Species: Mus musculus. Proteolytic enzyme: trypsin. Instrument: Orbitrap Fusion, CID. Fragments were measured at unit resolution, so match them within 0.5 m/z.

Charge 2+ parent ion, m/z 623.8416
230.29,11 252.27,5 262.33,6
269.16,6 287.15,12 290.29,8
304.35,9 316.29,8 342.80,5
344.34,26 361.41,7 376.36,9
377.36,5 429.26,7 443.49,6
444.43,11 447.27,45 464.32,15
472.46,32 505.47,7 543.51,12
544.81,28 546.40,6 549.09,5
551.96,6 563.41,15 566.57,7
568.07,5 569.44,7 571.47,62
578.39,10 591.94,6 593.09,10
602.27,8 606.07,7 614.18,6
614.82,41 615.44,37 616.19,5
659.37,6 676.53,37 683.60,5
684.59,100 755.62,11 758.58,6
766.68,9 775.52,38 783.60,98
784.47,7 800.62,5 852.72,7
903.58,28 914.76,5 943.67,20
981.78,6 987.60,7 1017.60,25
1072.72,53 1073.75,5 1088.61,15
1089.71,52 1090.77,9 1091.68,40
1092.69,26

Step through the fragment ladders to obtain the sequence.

Precursor record: m/z 623.8416 | charge 2+ | neutral mass 1245.669 Da.

y series from the C-terminal end, starting value H2O + H+ (19.018):
y2 304.35: +285.33 = maybe E + R, or V + W; order not shown
y3 464.32: +159.97 = C(+57.02)
y4 563.41: +99.09 = V
y5 676.53: +113.12 = L/I
y6 775.52: +98.99 = V
y7 903.58: +128.06 = Q
Last y ion to whole peptide (MH+): 343.10 = N with the terminal +229.16

Beginning at a proton (1.007), read the b ions from the N-terminus:
b1 344.34: +343.33 = N with the terminal +229.16
b2 472.46: +128.12 = Q
b3 571.47: +99.01 = V
b4 684.59: +113.12 = L/I
b5 783.60: +99.01 = V
b6 943.67: +160.07 = C(+57.02)
b7 1072.72: +129.05 = E
Gap from the last b ion to MH+ - H2O: 155.95 = R

The matching peptide is [TMT6plex]-NQVLVC[Carbamidomethyl]ER; 1245.670 Da is its calculated mass. The steps do not tell L from I, so the letters chosen there are not shown by the ladders.

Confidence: 99%
Peak assignments: 684.59 is b4, 783.60 is b5, 571.47 is b3, 1072.72 is b7, 447.27 is y3-NH3, 614.82 is p-H2O 2+, 775.52 is y6, 676.53 is y5, 472.46 is b2, 903.58 is y7, 344.34 is b1, 943.67 is b6, 563.41 is y4, 464.32 is y3, 543.51 is a3, 444.43 is a2, 755.62 is a5, 304.35 is y2, 766.68 is b5-NH3, 316.29 is a1, 784.47 is b5 M+1, 758.58 is y6-NH3, 546.40 is y4-NH3, 659.37 is y5-NH3, 1073.75 is b7 M+1